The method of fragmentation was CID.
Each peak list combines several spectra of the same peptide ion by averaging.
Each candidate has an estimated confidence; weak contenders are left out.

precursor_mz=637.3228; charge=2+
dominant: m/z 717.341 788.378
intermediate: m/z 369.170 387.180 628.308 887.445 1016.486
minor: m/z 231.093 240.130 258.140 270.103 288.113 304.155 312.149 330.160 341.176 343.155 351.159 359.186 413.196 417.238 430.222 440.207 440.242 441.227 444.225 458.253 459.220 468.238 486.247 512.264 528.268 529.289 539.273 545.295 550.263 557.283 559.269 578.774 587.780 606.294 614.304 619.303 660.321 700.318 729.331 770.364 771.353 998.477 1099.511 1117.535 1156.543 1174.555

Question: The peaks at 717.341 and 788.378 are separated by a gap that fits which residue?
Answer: The gap is 71.037, which matches alanine (A), residue mass 71.037.

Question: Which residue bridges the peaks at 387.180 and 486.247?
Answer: Taking the difference yields 99.067, in agreement with valine (V), residue mass 99.068.

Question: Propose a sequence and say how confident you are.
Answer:
1) VGTEVAGDQLER (confident)

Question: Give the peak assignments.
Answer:
231.093	int. TE
240.130	b3-H2O
258.140	b3
270.103	int. GTE-H2O
288.113	int. GTE
304.155	y2
312.149	int. TEV-H2O
330.160	int. TEV
343.155	int. VAGD
359.186	a4
369.170	b4-H2O
387.180	b4
417.238	y3
444.225	y8 2+
458.253	a5
468.238	b5-H2O
486.247	b5
528.268	y4-NH3
529.289	a6
539.273	b6-H2O
545.295	y4
550.263	y10-H2O 2+
557.283	b6
559.269	y10 2+
578.774	y11-H2O 2+
587.780	y11 2+
614.304	b7
628.308	parent-H2O 2+
660.321	y5
700.318	y6-NH3
717.341	y6
729.331	b8
770.364	y7-H2O
771.353	y7-NH3
788.378	y7
887.445	y8
998.477	y9-H2O
1016.486	y9
1099.511	b11
1117.535	y10
1156.543	y11-H2O
1174.555	y11

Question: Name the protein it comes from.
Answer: DIMBOA UDP-glucosyltransferase BX8 (Bx8, Q8W2B7), residues 395 to 406.

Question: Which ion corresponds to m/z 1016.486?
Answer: m/z 1016.486 is assigned as y9, that is, the last 9 residues (EVAGDQLER), charge 1+.

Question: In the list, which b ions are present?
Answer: b3, b4, b5, b6, b7, b8 and b11.

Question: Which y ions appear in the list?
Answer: y2, y3, y4, y5, y6, y7, y8, y9, y10 and y11.